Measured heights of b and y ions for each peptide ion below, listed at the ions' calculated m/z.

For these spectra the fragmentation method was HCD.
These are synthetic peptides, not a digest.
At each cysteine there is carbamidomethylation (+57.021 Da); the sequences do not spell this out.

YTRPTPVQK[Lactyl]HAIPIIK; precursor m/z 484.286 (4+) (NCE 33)
147.1128: 100 (y1)
187.1441: 11 (y3²⁺)
211.1133: 5 (b3²⁺)
259.6397: 4 (b4²⁺)
260.1969: 60 (y2)
265.1183: 9 (b2)
310.1635: 17 (b5²⁺)
358.6899: 6 (b6²⁺)
373.2809: 8 (y3)
396.2605: 20 (y7²⁺)
421.2194: 28 (b3)
439.2747: 8 (y11³⁺)
470.3337: 91 (y4)
496.3186: 12 (y8²⁺)
518.2722: 5 (b4)
557.3419: 9 (y14³⁺)
560.3478: 11 (y9²⁺)
583.4178: 17 (y5)
591.0245: 52 (y15³⁺)
609.8821: 17 (y10²⁺)
619.3198: 77 (b5)
640.8409: 14 (b10²⁺)
654.4549: 28 (y6)
658.4084: 26 (y11²⁺)
676.3595: 27 (b11²⁺)
732.9016: 18 (b12²⁺)
781.4279: 11 (b13²⁺)
791.5138: 31 (y7)
815.4410: 6 (b7)
991.6299: 9 (y8)
1119.6885: 4 (y9)
1143.6157: 4 (b9)

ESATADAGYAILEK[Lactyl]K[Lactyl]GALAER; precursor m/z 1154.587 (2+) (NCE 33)
175.1190: 54 (y1)
217.0819: 8 (b2)
288.1190: 24 (b3)
304.1616: 11 (y2)
375.1987: 22 (y3)
488.2827: 23 (y4)
559.3198: 6 (y5)
616.3413: 65 (y6)
816.4574: 27 (y7)
937.3898: 7 (b10)
1016.5735: 51 (y8)
1145.6161: 66 (y9)
1258.7002: 100 (y10)
1371.7842: 63 (y11)
1442.8213: 73 (y12)
1605.8846: 25 (y13)
1662.9061: 53 (y14)
1733.9432: 28 (y15)
1848.9702: 11 (y16)

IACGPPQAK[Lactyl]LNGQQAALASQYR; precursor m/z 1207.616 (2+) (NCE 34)
175.1190: 24 (y1)
185.1284: 2 (b2)
338.1823: 13 (y2)
402.1806: 4 (b4)
466.2408: 14 (y3)
553.2729: 37 (y4)
624.3100: 47 (y5)
737.3940: 29 (y6)
808.4312: 37 (y7)
879.4683: 31 (y8)
958.5029: 7 (y17²⁺)
1007.0292: 49 (y18²⁺)
1007.5269: 100 (y9)
1035.5399: 3 (y19²⁺)
1135.5854: 10 (y10)
1192.6069: 54 (y11)
1222.6249: 3 (b11)
1306.6498: 73 (y12)
1419.7339: 62 (y13)
1619.8500: 41 (y14)
1690.8871: 35 (y15)
1818.9457: 6 (y16)
1915.9984: 21 (y17)

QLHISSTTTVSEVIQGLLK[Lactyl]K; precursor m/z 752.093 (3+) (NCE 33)
147.1128: 45 (y1)
242.1499: 17 (b2)
347.2289: 56 (y2)
379.2088: 16 (b3)
460.3130: 41 (y3)
485.2536: 12 (b9²⁺)
573.3970: 12 (y4)
630.4185: 100 (y5)
666.3569: 17 (b6)
758.4771: 41 (y6)
868.4523: 15 (b8)
871.5612: 56 (y7)
969.5000: 26 (b9)
970.6295: 21 (y8)
1099.6721: 16 (y9)
1186.7042: 37 (y10)
1284.6431: 11 (b12)

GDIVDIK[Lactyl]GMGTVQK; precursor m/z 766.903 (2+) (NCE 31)
147.1128: 21 (y1)
173.0557: 5 (b2)
275.1714: 15 (y2)
286.1397: 100 (b3)
374.2398: 17 (y3)
385.2082: 14 (b4)
460.7471: 3 (y8²⁺)
475.2875: 7 (y4)
500.2351: 22 (b5)
517.2892: 2 (y9²⁺)
532.3090: 29 (y5)
574.8026: 1 (y10²⁺)
613.3192: 10 (b6)
624.3369: 1 (y11²⁺)
663.3494: 15 (y6)
720.3709: 84 (y7)
813.4352: 2 (b7)
870.4567: 1 (b8)
920.4870: 60 (y8)
1001.4972: 1 (b9)
1033.5710: 22 (y9)
1148.5980: 61 (y10)
1247.6664: 15 (y11)
1258.6348: 1 (b12)
1360.7505: 1 (y12)

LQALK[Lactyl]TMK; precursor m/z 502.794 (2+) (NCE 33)
147.1128: 15 (y1)
242.1499: 34 (b2)
278.1533: 8 (y2)
313.1870: 17 (b3)
346.7042: 2 (y5²⁺)
379.2010: 22 (y3)
426.2711: 2 (b4)
579.3171: 24 (y4)
692.4011: 15 (y5)
763.4382: 100 (y6)
891.4968: 15 (y7)

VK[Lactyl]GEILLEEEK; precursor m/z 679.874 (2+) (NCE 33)
147.1128: 10 (y1)
276.1554: 6 (y2)
300.1918: 28 (b2)
357.2133: 9 (b3)
405.1980: 10 (y3)
486.2558: 6 (b4)
534.2406: 19 (y4)
599.3399: 2 (b5)
630.3401: 8 (y10²⁺)
647.3246: 22 (y5)
712.4240: 3 (b6)
760.4087: 26 (y6)
873.4928: 20 (y7)
1002.5353: 11 (y8)
1059.5569: 100 (y9)
1259.6730: 12 (y10)

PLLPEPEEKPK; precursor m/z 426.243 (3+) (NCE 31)
147.1128: 48 (y1)
211.1441: 36 (b2)
244.1656: 100 (y2)
324.2282: 34 (b3)
364.2029: 34 (y6²⁺)
372.2605: 3 (y3)
421.2809: 19 (b4)
477.2505: 10 (y8²⁺)
501.3031: 10 (y4)
517.2819: 2 (b9²⁺)
533.7926: 7 (y9²⁺)
550.3235: 12 (b5)
630.3457: 7 (y5)
647.3763: 1 (b6)
727.3985: 17 (y6)
856.4411: 1 (y7)
953.4938: 2 (y8)

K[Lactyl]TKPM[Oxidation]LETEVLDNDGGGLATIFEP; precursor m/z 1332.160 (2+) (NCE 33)
116.0706: 66 (y1)
302.1711: 56 (b2)
527.3188: 35 (b4)
916.4808: 54 (b7)
937.4460: 62 (b17²⁺)
1017.5285: 39 (b8)
1146.5710: 100 (b9)
1245.6395: 95 (b10)
1358.7236: 64 (b11)
1473.7505: 79 (b12)

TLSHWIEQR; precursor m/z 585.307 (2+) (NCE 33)
175.1190: 100 (y1)
215.1390: 18 (b2)
303.1775: 41 (y2)
313.1583: 5 (b5²⁺)
432.2201: 12 (y3)
434.7249: 29 (y6²⁺)
439.2299: 5 (b4)
478.2408: 24 (y7²⁺)
534.7829: 4 (y8²⁺)
545.3042: 29 (y4)
731.3835: 80 (y5)
868.4424: 21 (y6)
955.4744: 42 (y7)

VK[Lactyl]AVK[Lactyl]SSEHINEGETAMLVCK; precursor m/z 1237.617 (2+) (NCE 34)
147.1128: 15 (y1)
300.1918: 67 (b2)
371.2289: 100 (b3)
470.2973: 27 (b4)
670.4134: 16 (b5)
733.8779: 7 (b12²⁺)
912.9523: 8 (b16²⁺)
1110.5790: 21 (b9)
1223.6631: 17 (b10)
1466.7485: 10 (b12)
1824.8973: 8 (b16)

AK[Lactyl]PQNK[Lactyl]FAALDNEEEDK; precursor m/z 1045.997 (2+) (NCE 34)
147.1128: 25 (y1)
262.1397: 14 (y2)
272.1605: 45 (b2)
391.1823: 15 (y3)
520.2249: 24 (y4)
611.3148: 7 (b5)
649.2675: 13 (y5)
763.3104: 42 (y6)
811.4308: 7 (b6)
878.3374: 54 (y7)
910.4209: 61 (y15²⁺)
991.4214: 51 (y8)
1062.4586: 62 (y9)
1133.4957: 92 (y10)
1280.5641: 100 (y11)
1480.6802: 27 (y12)
1594.7231: 39 (y13)
1819.8345: 31 (y15)

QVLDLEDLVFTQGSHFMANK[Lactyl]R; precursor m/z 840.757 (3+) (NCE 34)
175.1190: 25 (y1)
228.1343: 55 (b2)
341.2183: 12 (b3)
375.2350: 10 (y2)
456.2453: 20 (b4)
488.2451: 15 (y7²⁺)
489.2780: 17 (y3)
531.7611: 4 (y8²⁺)
560.2719: 8 (y9²⁺)
560.3151: 33 (y4)
569.3293: 2 (b5)
624.3011: 12 (y10²⁺)
674.8250: 33 (y11²⁺)
691.3556: 51 (y5)
748.3592: 56 (y12²⁺)
797.8934: 33 (y13²⁺)
813.3989: 6 (b7)
838.4240: 67 (y6)
854.4354: 19 (y14²⁺)
911.9489: 22 (y15²⁺)
915.4570: 1 (b16²⁺)
926.4829: 2 (b8)
975.4829: 44 (y7)
976.4702: 34 (y16²⁺)
1033.0122: 10 (y17²⁺)
1062.5149: 27 (y8)
1090.5256: 9 (y18²⁺)
1119.5364: 98 (y9)
1147.0677: 11 (y19²⁺)
1196.6019: 1 (y20²⁺)
1247.5950: 52 (y10)
1348.6427: 75 (y11)
1495.7111: 100 (y12)
1594.7794: 23 (y13)
1707.8635: 4 (y14)
1822.8905: 3 (y15)